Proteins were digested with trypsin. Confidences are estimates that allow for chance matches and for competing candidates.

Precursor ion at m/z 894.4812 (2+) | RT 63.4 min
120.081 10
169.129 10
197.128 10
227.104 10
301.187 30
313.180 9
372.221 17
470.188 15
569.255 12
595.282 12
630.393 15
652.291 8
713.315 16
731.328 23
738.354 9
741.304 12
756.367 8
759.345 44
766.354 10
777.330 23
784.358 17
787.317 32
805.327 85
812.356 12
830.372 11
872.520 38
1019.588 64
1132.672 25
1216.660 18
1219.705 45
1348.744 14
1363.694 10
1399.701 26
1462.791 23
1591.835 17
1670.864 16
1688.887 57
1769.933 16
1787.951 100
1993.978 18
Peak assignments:
| m/z | ion |
|---|---|
| 120.081 | imm F |
| 197.128 | b2 |
| 470.188 | internal-PENE |
| 569.255 | b5 |
| 630.393 | y5 |
| 872.520 | y7 |
| 1019.588 | y8 |
| 1132.672 | y9 |
| 1219.705 | y10 |
| 1348.744 | y11 |
| 1462.791 | y12 |
| 1591.835 | y13 |
| 1670.864 | y14-18 |
| 1688.887 | y14 |
| 1787.951 | prec |
Candidate: VPENESLFLETLQLR
Est. probability: 99%
Modifications: none
Precursor error: +0.7 ppm
Intensity explained: 49%
Bond coverage: 9 of 14
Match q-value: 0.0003
Precursor neutral mass: 1786.948 Da
Stretches of unproven order: L9-E10, T11-R15